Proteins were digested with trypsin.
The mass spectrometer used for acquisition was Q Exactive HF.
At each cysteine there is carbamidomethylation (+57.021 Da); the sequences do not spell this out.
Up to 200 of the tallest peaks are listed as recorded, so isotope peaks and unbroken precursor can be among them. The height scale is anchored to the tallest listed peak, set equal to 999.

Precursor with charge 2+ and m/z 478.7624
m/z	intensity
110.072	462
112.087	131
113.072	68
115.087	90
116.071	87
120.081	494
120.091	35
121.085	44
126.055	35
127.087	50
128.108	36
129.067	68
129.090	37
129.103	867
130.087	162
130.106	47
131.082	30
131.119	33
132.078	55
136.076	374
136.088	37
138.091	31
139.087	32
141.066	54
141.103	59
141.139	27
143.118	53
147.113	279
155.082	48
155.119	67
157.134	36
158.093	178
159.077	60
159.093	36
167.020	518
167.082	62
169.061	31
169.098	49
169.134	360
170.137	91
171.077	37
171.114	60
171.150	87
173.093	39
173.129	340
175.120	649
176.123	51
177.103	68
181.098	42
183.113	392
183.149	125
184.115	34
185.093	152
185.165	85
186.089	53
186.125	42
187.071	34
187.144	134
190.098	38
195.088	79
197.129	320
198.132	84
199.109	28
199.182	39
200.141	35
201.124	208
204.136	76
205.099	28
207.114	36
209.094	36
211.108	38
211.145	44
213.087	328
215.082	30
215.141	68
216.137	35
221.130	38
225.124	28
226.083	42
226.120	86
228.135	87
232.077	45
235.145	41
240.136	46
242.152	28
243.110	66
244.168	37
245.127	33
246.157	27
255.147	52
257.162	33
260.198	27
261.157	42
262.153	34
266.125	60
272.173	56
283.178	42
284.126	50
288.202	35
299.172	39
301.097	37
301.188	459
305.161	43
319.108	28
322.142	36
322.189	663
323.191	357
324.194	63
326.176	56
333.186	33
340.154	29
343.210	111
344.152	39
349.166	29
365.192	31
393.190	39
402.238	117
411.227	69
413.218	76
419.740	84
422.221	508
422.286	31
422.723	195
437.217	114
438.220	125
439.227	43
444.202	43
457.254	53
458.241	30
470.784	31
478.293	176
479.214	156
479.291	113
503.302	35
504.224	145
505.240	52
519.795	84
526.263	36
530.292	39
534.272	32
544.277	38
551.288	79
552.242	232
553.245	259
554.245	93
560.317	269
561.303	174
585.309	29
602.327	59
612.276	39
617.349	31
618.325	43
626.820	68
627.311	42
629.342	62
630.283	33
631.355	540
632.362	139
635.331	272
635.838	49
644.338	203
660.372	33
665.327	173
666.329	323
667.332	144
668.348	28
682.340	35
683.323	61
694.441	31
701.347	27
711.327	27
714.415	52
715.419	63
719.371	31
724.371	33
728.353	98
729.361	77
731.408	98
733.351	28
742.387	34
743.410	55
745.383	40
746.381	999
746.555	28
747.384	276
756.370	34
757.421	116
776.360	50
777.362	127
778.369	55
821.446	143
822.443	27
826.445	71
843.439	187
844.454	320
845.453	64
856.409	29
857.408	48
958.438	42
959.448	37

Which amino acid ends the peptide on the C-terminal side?
Arginine (R).

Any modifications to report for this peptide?
Reportable modification: yes; deamidation on N3.

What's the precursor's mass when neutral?
Applying (m/z − 1.00728) × 2 yields 955.510 Da.

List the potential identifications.
LPN[Deamidated]AGTQVR, probability 0.99

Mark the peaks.
112.087 is R-NH3 immonium | 158.093 is y1-NH3 | 175.120 is y1 | 176.123 is y1 isotope | 183.149 is a2 | 211.145 is b2 | 257.162 is y2-NH3 | 284.126 is internal-PN[Deamidated]A | 326.176 is b3 | 413.218 is y8-H2O^2 | 422.221 is y8^2 | 422.723 is y8^2 isotope | 503.302 is y4 | 560.317 is y5 | 631.355 is y6 | 632.362 is y6 isotope | 665.327 is b7-H2O | 746.381 is y7 | 747.384 is y7 isotope | 843.439 is y8

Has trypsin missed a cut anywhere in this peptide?
None.

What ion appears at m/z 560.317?
What appears at m/z 560.317 is y5, namely the last 5 residues (GTQVR), charge 1+.

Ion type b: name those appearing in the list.
b2 and b3.